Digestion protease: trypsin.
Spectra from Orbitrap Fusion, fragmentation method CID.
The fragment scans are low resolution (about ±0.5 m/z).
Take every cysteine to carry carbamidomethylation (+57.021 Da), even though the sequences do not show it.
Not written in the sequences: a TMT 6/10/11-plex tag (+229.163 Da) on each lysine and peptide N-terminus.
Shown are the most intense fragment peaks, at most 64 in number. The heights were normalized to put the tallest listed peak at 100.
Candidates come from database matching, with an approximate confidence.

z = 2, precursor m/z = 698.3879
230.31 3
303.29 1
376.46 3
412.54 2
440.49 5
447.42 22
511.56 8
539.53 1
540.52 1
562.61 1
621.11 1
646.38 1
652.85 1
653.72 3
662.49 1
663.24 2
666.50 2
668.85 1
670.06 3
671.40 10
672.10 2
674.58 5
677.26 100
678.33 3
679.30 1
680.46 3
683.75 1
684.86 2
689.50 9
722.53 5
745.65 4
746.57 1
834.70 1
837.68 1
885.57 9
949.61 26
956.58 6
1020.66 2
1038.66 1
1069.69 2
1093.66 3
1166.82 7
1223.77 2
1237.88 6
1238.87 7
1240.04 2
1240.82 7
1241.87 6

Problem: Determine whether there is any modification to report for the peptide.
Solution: No, nothing to report.

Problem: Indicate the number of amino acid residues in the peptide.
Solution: 8 residues in total.

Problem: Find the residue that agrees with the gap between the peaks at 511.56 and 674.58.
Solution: A residue mass of 163.06, that of tyrosine (Y), matches the observed gap of 163.02.

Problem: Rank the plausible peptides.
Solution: PLAYCDAK (prob. 99%)

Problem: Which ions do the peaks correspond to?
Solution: y1 (376.46), y2 (447.42), y4 (722.53), y5 (885.57), y6 (956.58), y7 (1069.69), b2 (440.49), b3 (511.56), b4 (674.58), b6 (949.61), b7 (1020.66), prec-H2O^2 (689.50)